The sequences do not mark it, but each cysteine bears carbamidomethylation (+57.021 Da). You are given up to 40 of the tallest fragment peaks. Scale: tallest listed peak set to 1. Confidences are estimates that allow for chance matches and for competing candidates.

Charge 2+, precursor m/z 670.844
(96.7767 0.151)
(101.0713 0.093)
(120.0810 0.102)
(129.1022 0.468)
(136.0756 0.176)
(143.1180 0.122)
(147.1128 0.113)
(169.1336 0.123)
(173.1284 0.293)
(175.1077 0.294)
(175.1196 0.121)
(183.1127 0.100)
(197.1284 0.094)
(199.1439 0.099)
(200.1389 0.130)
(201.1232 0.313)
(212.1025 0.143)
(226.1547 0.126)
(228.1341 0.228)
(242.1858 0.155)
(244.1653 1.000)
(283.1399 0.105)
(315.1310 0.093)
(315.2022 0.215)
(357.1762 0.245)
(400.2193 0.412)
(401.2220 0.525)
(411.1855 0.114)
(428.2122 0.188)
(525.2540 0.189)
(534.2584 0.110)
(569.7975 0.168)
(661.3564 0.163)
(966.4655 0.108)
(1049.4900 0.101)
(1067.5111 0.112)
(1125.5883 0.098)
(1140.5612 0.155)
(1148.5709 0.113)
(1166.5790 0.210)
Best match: LSGGDQLHTGTVVG
Probability: 85%
Runners-up: nothing close
PTMs: none; Monoisotopic mass: 1339.6732 Da; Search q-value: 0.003; Observed mass: 1339.673 Da; Peptide ends: one end was not made by the enzyme; Order taken from the database: L1-S2, G3-G10, V13-G14
Annotated peaks: 175.11: y2, 1140.56: y12, 201.12: b2, 966.47: b10, 1067.51: b11, 534.26: b11^2+, 1166.58: b12, 183.11: b2-18, 525.25: b11-18^2+, 1148.57: b12-18, 173.13: a2, 357.18: DQL internal, 101.07: imm Q

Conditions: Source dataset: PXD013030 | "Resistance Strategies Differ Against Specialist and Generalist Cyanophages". Recorded for this sample: organism: Synechococcus; treatment: cyanophage infection. The protease here was trypsin. Fragmentation: HCD; instrument: Q Exactive.